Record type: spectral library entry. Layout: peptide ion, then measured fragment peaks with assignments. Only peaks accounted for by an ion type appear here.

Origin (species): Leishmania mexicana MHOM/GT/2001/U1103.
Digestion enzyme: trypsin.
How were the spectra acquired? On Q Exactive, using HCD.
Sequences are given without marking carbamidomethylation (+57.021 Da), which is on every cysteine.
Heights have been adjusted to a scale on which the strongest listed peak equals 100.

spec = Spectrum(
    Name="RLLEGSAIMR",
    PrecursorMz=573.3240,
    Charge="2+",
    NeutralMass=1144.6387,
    peaks={216.097: (7, "int. GSA"), 242.195: (8, "a2"), 253.166: (21, "b2-NH3"), 289.133: (40, "y2-NH3"), 306.158: (11, "y2"), 345.139: (7, "int. EGSA"), 402.213: (7, "y3-NH3"), 484.326: (13, "a4"), 495.289: (8, "b4-NH3"), 512.319: (19, "b4"), 564.318: (7, "precursor-H2O++"), 564.813: (87, "precursor-NH3++"), 628.381: (8, "a6"), 634.333: (57, "y6"), 638.357: (11, "b6-H2O"), 656.374: (23, "b6"), 699.416: (51, "a7"), 710.384: (39, "b7-NH3"), 727.410: (100, "b7"), 763.377: (49, "y7"), 812.498: (64, "a8"), 823.470: (19, "b8-NH3"), 840.494: (52, "b8"), 876.460: (77, "y8"), 943.535: (46, "a9"), 971.534: (26, "b9"), 989.545: (63, "y9")}
)
Estimated confidence: 0.90